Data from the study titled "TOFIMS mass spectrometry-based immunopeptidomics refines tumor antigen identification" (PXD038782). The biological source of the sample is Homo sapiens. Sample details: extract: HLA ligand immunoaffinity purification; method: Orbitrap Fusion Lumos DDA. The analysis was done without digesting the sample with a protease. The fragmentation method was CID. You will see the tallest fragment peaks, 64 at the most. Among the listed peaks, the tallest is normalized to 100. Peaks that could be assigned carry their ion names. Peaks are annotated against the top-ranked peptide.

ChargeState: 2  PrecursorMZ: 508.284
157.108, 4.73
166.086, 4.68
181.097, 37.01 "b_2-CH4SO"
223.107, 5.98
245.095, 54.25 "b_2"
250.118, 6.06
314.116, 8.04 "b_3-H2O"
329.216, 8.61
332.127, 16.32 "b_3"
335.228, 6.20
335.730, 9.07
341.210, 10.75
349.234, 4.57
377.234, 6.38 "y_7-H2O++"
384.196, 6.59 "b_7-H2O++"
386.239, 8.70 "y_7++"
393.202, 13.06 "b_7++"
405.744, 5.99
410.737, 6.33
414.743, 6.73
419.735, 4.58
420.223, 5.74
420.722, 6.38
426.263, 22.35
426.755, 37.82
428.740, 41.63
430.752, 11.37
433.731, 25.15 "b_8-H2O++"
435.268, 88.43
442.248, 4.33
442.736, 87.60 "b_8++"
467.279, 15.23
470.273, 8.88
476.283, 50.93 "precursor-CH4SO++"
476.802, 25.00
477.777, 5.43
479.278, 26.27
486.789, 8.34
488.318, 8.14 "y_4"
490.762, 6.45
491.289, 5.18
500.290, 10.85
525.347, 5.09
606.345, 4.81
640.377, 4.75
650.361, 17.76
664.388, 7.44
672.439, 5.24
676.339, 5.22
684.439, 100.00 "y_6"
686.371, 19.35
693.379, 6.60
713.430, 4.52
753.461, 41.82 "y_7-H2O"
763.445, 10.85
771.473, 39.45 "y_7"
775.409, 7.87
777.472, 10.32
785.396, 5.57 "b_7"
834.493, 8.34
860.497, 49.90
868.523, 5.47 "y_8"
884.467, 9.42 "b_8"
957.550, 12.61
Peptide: M(+15.99)PSPVRTVI - very strong
Chemical formula: C44H78N12O13S
Monoisotopic mass: 1014.5532 Da
Bond coverage: 6 of 8
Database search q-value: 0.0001
Measured neutral mass: 1014.553 Da